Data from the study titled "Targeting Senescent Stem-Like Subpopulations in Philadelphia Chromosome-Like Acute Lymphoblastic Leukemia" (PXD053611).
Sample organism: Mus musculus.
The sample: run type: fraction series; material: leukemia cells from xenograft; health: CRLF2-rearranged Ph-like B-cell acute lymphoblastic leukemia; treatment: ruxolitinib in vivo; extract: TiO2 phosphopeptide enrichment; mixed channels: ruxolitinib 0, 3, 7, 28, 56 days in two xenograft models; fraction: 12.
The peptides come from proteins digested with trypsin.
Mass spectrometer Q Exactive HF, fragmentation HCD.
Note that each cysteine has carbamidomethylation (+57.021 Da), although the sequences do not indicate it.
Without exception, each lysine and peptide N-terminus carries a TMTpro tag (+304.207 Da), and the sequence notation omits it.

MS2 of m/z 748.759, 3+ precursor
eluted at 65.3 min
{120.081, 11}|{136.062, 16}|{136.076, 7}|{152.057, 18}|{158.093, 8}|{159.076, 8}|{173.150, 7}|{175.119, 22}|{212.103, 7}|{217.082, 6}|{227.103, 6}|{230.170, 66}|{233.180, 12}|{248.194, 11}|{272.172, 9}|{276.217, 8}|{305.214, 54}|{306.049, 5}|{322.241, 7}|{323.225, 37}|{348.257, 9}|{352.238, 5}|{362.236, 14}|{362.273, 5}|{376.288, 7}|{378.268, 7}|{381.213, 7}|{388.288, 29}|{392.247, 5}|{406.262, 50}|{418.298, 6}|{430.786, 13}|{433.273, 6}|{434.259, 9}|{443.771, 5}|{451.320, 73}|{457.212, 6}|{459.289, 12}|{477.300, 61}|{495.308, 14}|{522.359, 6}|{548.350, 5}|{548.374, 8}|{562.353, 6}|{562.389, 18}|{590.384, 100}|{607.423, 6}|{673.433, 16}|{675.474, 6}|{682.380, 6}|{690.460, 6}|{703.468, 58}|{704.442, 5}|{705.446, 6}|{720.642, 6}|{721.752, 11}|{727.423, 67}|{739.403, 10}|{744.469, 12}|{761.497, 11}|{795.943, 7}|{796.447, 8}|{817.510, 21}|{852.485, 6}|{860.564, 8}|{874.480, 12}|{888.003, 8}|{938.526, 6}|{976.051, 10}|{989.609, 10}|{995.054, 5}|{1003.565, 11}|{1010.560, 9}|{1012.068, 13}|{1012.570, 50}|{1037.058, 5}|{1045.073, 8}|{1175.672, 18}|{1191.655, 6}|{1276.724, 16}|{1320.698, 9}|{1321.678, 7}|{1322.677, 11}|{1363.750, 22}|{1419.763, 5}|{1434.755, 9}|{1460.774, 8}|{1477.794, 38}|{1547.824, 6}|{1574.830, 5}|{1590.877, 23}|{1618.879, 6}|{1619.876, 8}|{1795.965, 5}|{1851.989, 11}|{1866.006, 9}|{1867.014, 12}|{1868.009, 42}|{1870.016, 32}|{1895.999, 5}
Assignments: 451.320 [y1 +K]; 607.423 [y2 +R]; 406.262 [b1 +T]; 477.300 [b2 +A]; 590.384 [b3 +L]; 703.468 [b4 +I]; 817.510 [b5 +N]; 1191.655 [b9]; 1320.698 [b10 +E]; 1419.763 [b11 +V]; 690.460 [y3-CH4SO]; 761.497 [y4-CH4SO]; 860.564 [y5-CH4SO]; 989.609 [y6-CH4SO]; 1175.672 [y8-CH4SO]; 1276.724 [y9-CH4SO]; 1363.750 [y10-CH4SO]; 1477.794 [y11-CH4SO]; 1590.877 [y12-CH4SO]; 459.289 [b2-H2O]; 378.268 [a1]; 562.389 [a3]; 675.474 [a4]; 727.423 [precursor-CH4SO+++]; 305.214 [cleaved tag]
Putative peptide: TALINSTGEEVAM[Oxidation]RK
Confidence: 99%
Formula: C83[13C]14H168N22[15N]4O31S
Calculated mass: 2243.2441 Da
Share of listed intensity explained: 45%
Protein: Prelamin-A/C (Lmna, P48678)
Observed mass: 2243.255 Da